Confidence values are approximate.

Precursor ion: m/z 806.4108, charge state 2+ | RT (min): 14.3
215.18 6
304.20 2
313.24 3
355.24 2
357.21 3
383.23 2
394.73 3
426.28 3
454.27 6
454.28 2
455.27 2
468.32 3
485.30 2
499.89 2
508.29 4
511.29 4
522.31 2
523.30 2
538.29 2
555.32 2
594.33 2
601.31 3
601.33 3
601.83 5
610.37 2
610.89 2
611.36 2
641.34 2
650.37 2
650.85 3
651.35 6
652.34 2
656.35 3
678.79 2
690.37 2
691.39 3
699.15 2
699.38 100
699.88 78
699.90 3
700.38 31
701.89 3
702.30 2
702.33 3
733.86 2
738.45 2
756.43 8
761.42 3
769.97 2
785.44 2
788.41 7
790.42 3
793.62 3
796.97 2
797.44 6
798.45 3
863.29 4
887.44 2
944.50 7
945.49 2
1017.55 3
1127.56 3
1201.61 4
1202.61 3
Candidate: TLPVGEAGVHEAFER (firm)
Elemental formula: C71H110N20O23
Error: +1.1 ppm
Bond coverage: 11 of 14
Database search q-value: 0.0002
Protein: NADP-dependent alcohol dehydrogenase 6 (ADH6, Q04894)
Residues: 325-339
Protein's organism: Saccharomyces cerevisiae
Precursor neutral mass: 1610.807 Da
Peak assignments:
699.38,y13++
788.41,y6+
944.50,y8+
215.18,b2+
651.35,y5+
797.44,prec-H2O++
508.29,y9++
1201.61,y11+
650.85,y12++
468.32,b5+
601.33,y11++
1202.61,y11+ isotope
1127.56,y10-NH3+
887.44,y7+
650.37,b7-H2O+
383.23,a4+
522.31,y4+
652.34,y5+ isotope
945.49,y8+ isotope
304.20,y2+

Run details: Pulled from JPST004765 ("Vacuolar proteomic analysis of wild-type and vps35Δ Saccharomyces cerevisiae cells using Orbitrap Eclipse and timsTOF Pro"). This one is from Saccharomyces cerevisiae. Proteins were proteolysed with trypsin. Fragment m/z values are accurate only to about 0.5.